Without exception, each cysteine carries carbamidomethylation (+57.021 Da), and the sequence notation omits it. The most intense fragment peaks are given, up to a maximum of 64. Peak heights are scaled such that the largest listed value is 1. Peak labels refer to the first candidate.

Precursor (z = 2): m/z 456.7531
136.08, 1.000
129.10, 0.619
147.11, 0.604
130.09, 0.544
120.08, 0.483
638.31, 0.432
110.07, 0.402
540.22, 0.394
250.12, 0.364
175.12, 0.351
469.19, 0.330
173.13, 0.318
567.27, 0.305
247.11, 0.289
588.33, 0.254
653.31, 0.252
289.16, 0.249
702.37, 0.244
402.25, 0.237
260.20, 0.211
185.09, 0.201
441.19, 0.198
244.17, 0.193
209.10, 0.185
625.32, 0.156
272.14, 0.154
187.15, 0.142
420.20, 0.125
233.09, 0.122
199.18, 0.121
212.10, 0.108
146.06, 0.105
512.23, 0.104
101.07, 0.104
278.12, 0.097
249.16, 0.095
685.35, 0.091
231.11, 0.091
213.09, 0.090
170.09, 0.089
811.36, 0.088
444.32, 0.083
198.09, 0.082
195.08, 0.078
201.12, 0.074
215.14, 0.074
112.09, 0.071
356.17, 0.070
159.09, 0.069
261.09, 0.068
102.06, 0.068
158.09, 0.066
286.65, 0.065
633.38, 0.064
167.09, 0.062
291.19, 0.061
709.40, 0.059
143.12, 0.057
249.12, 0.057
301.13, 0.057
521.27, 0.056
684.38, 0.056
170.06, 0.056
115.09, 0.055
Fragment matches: 147.11 is y1 +K | 260.20 is y2 +L | 444.32 is y4 +AL | 291.19 is y5(2+) +H | 469.19 is b4 | 540.22 is b5 +A | 653.31 is b6 +L | 129.10 is y1-H2O | 130.09 is y1-NH3 | 247.11 is a2 | 441.19 is a4 | 512.23 is a5 | 101.07 is imm(Q) | 110.07 is imm(H) | 136.08 is imm(Y)
ID: (pyro)-QYGHALLK
Est. probability: 99%
Mods: cyclisation to pyroglutamate on the N-terminus; Theoretical neutral mass: 911.4865 Da; Precursor error: +5.6 ppm; Explained intensity: 43%; Bond coverage: 5 of 7; Taxon: Candida albicans; Measured neutral mass: 911.492 Da; Stretches of unproven order: Q1-G3

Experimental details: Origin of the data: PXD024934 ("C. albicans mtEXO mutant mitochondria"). This one is from Candida albicans. Experimental condition: material: isolated mitochondria; extract: FASP trypsin digest. The enzyme used for digestion was trypsin. Instrument = LTQ Orbitrap Elite; fragmentation = HCD.